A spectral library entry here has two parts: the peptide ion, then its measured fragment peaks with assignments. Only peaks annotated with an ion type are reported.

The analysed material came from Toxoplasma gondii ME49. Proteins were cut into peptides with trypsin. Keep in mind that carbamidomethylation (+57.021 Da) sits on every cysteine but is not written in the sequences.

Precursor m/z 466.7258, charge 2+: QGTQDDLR
• 158.093 → 42 = a_2
• 159.077 → 52 = GT internal
• 168.077 → 80 = b_2-H2O
• 169.061 → 112 = b_2-NH3
• 175.119 → 174 = y_1
• 186.088 → 58 = b_2
• 212.103 → 29 = TQ-H2O internal
• 230.114 → 40 = TQ internal
• 244.093 → 20 = QD internal
• 269.125 → 160 = b_3-H2O
• 270.109 → 94 = b_3-NH3
• 271.176 → 27 = y_2-NH3
• 287.135 → 99 = b_3
• 288.203 → 987 = y_2
• 314.656 → 55 = y_5-H2O^2+
• 315.150 → 17 = y_5-NH3^2+
• 323.662 → 19 = y_5^2+
• 345.140 → 14 = TQD internal
• 365.179 → 23 = y_6-H2O^2+
• 365.672 → 74 = y_6-NH3^2+
• 374.185 → 21 = y_6^2+
• 393.691 → 33 = y_7-H2O^2+
• 394.182 → 21 = y_7-NH3^2+
• 397.183 → 45 = b_4-H2O
• 398.168 → 24 = b_4-NH3
• 403.230 → 242 = y_3
• 457.720 → 999 = precursor-H2O^2+
• 500.247 → 20 = y_4-H2O
• 512.211 → 97 = b_5-H2O
• 513.195 → 22 = b_5-NH3
• 518.258 → 457 = y_4
• 627.237 → 384 = b_6-H2O
• 628.225 → 28 = b_6-NH3
• 628.306 → 27 = y_5-H2O
• 629.289 → 312 = y_5-NH3
• 645.248 → 29 = b_6
• 646.316 → 247 = y_5
• 729.353 → 18 = y_6-H2O
• 740.322 → 18 = b_7-H2O
• 747.363 → 198 = y_6
• 804.385 → 199 = y_7
Probability: 99%

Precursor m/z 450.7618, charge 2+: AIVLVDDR
• 157.134 → 606 = a_2
• 175.119 → 183 = y_1
• 185.128 → 524 = b_2
• 185.165 → 152 = IV-CO internal
• 213.160 → 141 = IV internal
• 273.119 → 18 = y_2-NH3
• 284.197 → 241 = b_3
• 290.146 → 269 = y_2
• 309.165 → 15 = y_5^2+
• 312.228 → 18 = VLV internal
• 358.700 → 55 = y_6^2+
• 388.146 → 19 = y_3-NH3
• 397.281 → 38 = b_4
• 405.173 → 130 = y_3
• 441.757 → 29 = precursor-H2O^2+
• 487.215 → 24 = y_4-NH3
• 504.242 → 494 = y_4
• 617.326 → 736 = y_5
• 716.394 → 999 = y_6
Probability: 99%

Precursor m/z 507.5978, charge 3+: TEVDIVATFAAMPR
• 175.119 → 295 = y_1
• 203.102 → 304 = a_2
• 231.098 → 298 = b_2
• 255.145 → 422 = y_2-NH3
• 272.161 → 174 = VAT internal
• 403.212 → 301 = y_3
• 445.194 → 180 = b_4
• 474.249 → 733 = y_4
• 545.287 → 999 = y_5
• 558.278 → 169 = b_5
• 675.330 → 111 = y_6-NH3
• 692.355 → 266 = y_6
• 793.400 → 234 = y_7
• 811.420 → 157 = b_8-H2O
• 864.438 → 254 = y_8
• 963.501 → 118 = y_9
Probability: 99%

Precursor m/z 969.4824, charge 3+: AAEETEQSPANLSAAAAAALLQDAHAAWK
• 283.140 → 92 = PAN internal
• 401.167 → 267 = b_4
• 759.316 → 111 = b_7
• 926.447 → 273 = y_8
• 1031.047 → 654 = y_21^2+
• 1031.549 → 999 = y_21^2+ isotope
• 1039.531 → 306 = y_9
• 1074.567 → 197 = y_22^2+
• 1075.065 → 375 = y_22^2+ isotope
• 1130.084 → 125 = y_23-NH3^2+
• 1130.582 → 211 = y_23-NH3^2+ isotope
• 1152.617 → 205 = y_10
• 1194.609 → 135 = y_24-NH3^2+
• 1223.660 → 213 = y_11
• 1253.637 → 98 = y_25^2+
• 1294.693 → 233 = y_12
• 1295.698 → 256 = y_12 isotope
• 1365.730 → 303 = y_13
• 1436.771 → 196 = y_14
• 1507.800 → 97 = y_15
• 1578.848 → 121 = y_16
Probability: 99%

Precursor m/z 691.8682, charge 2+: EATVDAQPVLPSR
• 175.119 → 227 = y_1
• 183.076 → 206 = b_2-H2O
• 284.124 → 273 = b_3-H2O
• 302.135 → 125 = b_3
• 316.150 → 201 = TVD internal
• 359.204 → 999 = y_3
• 383.195 → 252 = b_4-H2O
• 401.203 → 152 = b_4
• 472.288 → 197 = y_4
• 498.217 → 357 = b_5-H2O
• 698.296 → 107 = b_7-NH3
• 796.467 → 210 = y_7
• 867.506 → 175 = y_8
• 982.532 → 304 = y_9
• 1081.604 → 116 = y_10
Probability: 99%